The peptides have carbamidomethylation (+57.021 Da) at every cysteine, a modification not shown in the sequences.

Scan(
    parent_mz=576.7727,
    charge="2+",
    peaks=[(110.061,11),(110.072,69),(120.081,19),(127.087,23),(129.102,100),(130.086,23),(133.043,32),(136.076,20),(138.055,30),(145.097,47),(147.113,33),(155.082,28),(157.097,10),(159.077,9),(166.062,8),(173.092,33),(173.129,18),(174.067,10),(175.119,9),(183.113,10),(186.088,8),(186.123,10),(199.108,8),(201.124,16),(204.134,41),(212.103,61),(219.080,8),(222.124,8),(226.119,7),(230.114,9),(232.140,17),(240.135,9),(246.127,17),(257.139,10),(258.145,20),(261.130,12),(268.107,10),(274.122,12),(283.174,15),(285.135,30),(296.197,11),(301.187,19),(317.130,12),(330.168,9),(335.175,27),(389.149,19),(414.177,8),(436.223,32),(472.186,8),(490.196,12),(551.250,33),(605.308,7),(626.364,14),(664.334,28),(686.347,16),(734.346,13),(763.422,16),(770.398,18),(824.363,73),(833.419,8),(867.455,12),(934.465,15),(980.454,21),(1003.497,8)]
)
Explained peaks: 147.113 = y1 +K, 204.134 = y2 +G, 335.175 = y3 +M, 436.223 = y4 +T, 551.250 = y5 +D, 664.334 = y6 +L, 824.363 = y7 +C, 980.454 = y9 +GV, 173.092 = b2 +AT, 230.114 = b3 +G, 129.102 = y1-H2O, 130.086 = y1-NH3, 186.123 = y2-H2O, 155.082 = b2-H2O, 212.103 = b3-H2O, 145.097 = a2, 240.135 = internal TGV-H2O, 258.145 = internal TGV, 317.130 = internal GVC, 330.168 = internal LDT, 389.149 = internal CLD, 490.196 = internal CLDT, 133.043 = Imm-C(cam)
Best match: ATGVCLDTMGK (high)
Elemental formula: C46H81N13O17S2
Share of listed intensity explained: 54%
Bonds covered: 9 of 10
Precursor neutral mass: 1151.531 Da
Order not shown by the fragments: A1-T2

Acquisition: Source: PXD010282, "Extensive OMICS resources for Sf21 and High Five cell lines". Species in the dataset: Spodoptera frugiperda and Trichoplusia ni. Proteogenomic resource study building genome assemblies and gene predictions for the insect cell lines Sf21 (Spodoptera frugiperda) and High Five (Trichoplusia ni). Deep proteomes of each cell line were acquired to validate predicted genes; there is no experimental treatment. Conditions of this sample: strain: Sf21; material: cells; extract: tryptic peptides, high pH reversed-phase prefractionated; method: MaxQuant Andromeda peak list, HCD FTMS. The protein sample was treated with trypsin for digestion. Processing: isotope clusters collapsed and converted to charge 1; other peaks left as measured.